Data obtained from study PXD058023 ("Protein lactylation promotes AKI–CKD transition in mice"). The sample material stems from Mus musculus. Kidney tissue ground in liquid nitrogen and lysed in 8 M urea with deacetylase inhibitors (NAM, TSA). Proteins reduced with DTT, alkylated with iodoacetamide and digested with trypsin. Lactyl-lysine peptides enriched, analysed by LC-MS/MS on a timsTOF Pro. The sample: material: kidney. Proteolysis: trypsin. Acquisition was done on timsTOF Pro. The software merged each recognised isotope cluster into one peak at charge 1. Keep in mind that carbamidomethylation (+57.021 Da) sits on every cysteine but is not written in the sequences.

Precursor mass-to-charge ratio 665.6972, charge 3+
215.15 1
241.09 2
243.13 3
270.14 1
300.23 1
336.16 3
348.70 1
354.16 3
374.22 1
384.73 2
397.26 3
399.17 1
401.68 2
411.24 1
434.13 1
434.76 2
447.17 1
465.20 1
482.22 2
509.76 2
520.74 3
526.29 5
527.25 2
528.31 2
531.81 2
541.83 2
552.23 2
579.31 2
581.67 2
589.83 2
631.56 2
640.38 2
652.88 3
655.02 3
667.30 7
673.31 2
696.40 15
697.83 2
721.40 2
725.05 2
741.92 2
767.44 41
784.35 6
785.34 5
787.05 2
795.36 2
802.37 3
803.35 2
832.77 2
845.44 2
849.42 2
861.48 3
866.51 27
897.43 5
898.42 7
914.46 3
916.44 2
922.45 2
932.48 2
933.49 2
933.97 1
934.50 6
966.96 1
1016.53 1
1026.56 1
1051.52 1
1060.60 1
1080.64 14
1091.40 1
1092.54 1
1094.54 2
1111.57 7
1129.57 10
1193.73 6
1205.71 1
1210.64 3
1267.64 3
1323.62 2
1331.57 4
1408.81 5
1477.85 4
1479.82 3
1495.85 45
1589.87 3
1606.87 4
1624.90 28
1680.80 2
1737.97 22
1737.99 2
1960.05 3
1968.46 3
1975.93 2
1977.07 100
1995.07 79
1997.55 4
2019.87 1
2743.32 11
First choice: QELESSQLK[hydroxyisobutyryl]VAGLEHLK (confidence 0.90)
Formula: C87H147N23O30 | Calculated mass: 1994.0684 Da | Error: +0.7 ppm | Explained intensity: 59% | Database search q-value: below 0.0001 | Species: Mus musculus
Matched peaks:
  243.13 internal EL
  348.70 y6++
  354.16 b3-NH3
  397.26 y3
  482.22 b4-H2O
  526.29 y4
  531.81 y9-H2O++
  652.88 y11-NH3++
  696.40 y6
  767.44 y7
  784.35 b7-H2O
  785.34 b7-NH3
  802.37 b7
  866.51 y8
  897.43 b8-H2O
  898.42 b8-NH3
  1080.64 y9
  1111.57 b9-H2O
  1129.57 b9
  1193.73 y10
  1210.64 b10-H2O
  1408.81 y12
  1477.85 y13-H2O
  1495.85 y13
  1606.87 y14-H2O
  1624.90 y14
  1737.97 y15
  1995.07 prec